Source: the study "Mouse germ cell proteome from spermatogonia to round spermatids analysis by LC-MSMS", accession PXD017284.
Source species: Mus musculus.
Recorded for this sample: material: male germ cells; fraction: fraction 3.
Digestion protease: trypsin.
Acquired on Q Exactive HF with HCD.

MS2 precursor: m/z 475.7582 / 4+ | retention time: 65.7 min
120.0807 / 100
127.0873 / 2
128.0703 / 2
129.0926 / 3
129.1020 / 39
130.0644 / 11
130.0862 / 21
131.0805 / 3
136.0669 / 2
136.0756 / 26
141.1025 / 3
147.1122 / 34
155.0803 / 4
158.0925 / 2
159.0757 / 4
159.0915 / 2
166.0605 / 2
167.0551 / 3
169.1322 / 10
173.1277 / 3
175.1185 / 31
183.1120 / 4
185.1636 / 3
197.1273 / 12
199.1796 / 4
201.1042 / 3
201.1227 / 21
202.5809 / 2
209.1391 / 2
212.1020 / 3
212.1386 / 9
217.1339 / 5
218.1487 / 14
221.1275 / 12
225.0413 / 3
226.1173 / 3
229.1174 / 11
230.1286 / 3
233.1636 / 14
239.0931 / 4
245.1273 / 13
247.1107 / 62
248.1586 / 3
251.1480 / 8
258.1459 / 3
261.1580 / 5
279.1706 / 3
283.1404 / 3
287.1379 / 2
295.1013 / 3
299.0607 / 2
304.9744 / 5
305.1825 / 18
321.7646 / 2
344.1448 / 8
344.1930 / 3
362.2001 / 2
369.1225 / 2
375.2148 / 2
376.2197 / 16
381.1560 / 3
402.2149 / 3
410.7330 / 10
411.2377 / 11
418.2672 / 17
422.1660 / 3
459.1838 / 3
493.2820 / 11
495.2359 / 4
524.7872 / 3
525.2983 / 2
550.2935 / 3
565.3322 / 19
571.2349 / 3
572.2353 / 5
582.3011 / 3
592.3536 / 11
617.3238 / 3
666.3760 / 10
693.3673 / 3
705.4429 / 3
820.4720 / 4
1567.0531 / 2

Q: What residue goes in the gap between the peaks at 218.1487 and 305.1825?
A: Gap 87.0338: serine (S), residue mass 87.0320.

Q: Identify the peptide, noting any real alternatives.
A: KNLHVIDLDDATFLSAK (prob. 0.99)

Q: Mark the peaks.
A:
| m/z | ion |
|---|---|
| 120.0807 | imm. F |
| 129.1020 | y1-18 |
| 130.0862 | y1-17 |
| 131.0805 | int(SA-28) |
| 147.1122 | y1 |
| 159.0757 | int(SA) |
| 201.1227 | y2-17 |
| 218.1487 | y2 |
| 226.1173 | b2-17 |
| 229.1174 | int(ID) |
| 233.1636 | int(FL-28) |
| 251.1480 | int(LH) |
| 261.1580 | int(FL) |
| 305.1825 | y3 |
| 344.1448 | int(DLD) |
| 410.7330 | b7^2 |
| 418.2672 | y4 |
| 493.2820 | b4 |
| 524.7872 | b9^2 |
| 565.3322 | y5 |
| 582.3011 | b10^2 |
| 592.3536 | b5 |
| 666.3760 | y6 |
| 705.4429 | b6 |
| 820.4720 | b7 |